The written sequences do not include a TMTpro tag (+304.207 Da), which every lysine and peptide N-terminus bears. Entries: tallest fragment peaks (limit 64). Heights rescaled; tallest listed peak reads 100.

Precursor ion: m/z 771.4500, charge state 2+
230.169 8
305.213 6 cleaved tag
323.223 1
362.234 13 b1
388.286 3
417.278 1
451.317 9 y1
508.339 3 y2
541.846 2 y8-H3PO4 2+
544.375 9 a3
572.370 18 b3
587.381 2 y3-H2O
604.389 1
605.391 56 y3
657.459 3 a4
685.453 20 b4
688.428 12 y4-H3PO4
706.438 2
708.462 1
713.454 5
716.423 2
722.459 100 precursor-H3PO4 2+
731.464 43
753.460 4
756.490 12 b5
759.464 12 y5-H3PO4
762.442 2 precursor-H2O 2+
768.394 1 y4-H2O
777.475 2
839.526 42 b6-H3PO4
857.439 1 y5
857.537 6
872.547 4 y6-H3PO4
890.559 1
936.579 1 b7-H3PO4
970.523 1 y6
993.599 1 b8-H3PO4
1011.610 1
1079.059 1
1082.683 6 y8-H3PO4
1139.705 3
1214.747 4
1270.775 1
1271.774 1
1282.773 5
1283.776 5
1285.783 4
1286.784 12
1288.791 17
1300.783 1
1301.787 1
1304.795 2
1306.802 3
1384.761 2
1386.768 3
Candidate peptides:
- GPILAT[Phospho]PGK - 0.99
PTMs: phosphorylation on T6; Explained intensity: 70%; Bonds covered: 7 of 8; Observed mass: 1540.885 Da

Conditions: Peptides were produced with trypsin as the protease. The peptide ions were fragmented by HCD.